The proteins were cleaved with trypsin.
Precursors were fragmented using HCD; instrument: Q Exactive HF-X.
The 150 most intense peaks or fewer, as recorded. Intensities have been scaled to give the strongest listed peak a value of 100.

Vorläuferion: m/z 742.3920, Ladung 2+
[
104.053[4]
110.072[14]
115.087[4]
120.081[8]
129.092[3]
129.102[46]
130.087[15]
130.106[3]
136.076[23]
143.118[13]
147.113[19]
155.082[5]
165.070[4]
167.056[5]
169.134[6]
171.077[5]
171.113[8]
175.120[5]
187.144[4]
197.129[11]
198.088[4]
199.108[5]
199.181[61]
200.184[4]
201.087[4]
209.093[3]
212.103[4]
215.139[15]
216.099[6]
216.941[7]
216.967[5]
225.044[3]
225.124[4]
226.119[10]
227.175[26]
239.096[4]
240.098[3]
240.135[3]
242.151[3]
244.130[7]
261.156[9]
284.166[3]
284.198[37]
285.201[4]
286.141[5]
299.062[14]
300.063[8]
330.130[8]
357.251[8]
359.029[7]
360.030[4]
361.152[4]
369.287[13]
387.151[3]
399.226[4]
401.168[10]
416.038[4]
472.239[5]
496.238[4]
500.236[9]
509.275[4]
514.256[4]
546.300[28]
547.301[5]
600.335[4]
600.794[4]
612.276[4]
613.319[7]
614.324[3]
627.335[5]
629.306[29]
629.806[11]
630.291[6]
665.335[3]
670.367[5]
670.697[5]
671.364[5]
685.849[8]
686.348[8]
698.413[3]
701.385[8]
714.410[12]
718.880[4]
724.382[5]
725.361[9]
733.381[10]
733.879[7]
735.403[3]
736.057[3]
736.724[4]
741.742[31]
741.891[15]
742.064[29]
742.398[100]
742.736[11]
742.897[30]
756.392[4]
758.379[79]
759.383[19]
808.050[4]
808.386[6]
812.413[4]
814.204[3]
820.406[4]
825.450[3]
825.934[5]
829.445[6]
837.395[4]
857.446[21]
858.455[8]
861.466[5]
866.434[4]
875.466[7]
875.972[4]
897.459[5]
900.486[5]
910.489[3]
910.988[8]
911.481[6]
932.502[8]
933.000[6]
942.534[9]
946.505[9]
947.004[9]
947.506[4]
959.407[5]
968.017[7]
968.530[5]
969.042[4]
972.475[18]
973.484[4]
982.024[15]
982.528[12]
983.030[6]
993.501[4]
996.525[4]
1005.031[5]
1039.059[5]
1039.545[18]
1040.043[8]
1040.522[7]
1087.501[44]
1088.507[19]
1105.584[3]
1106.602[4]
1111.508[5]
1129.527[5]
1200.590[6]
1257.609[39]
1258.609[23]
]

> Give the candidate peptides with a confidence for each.
LIGIDDVPDARGDK (0.99)

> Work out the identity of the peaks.
m/z 129.10: y1-H2O
m/z 130.09: y1-NH3
m/z 130.11: y1-H2O 13C
m/z 143.12: int. IG-CO
m/z 147.11: y1
m/z 169.13: int. VP-CO
m/z 171.11: int. IG
m/z 197.13: int. VP
m/z 199.18: a2
m/z 200.18: a2 13C
m/z 227.18: b2
m/z 244.13: y2-H2O
m/z 284.20: b3
m/z 285.20: b3 13C
m/z 286.14: int. GID
m/z 330.13: int. DDV
m/z 399.23: int. IGID
m/z 401.17: int. GIDD
m/z 546.30: y5
m/z 547.30: y5 13C
m/z 600.79: y11++
m/z 612.28: int. PDARGD
m/z 627.34: b6
m/z 629.31: y12++
m/z 629.81: y12++ 13C
m/z 685.85: y13++
m/z 686.35: y13++ 13C
m/z 733.38: precursor-H2O++
m/z 733.88: precursor-H2O++ 13C
m/z 758.38: y7
m/z 759.38: y7 13C
m/z 857.45: y8
m/z 858.46: y8 13C
m/z 972.48: y9
m/z 973.48: y9 13C
m/z 1087.50: y10
m/z 1088.51: y10 13C
m/z 1200.59: y11
m/z 1257.61: y12
m/z 1258.61: y12 13C

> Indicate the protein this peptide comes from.
Disabled homolog 2 (Dab2, P98078), residues 54 to 67.

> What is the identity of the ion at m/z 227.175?
The ion b2 accounts for m/z 227.175: the first 2 residues (LI), charge 1+.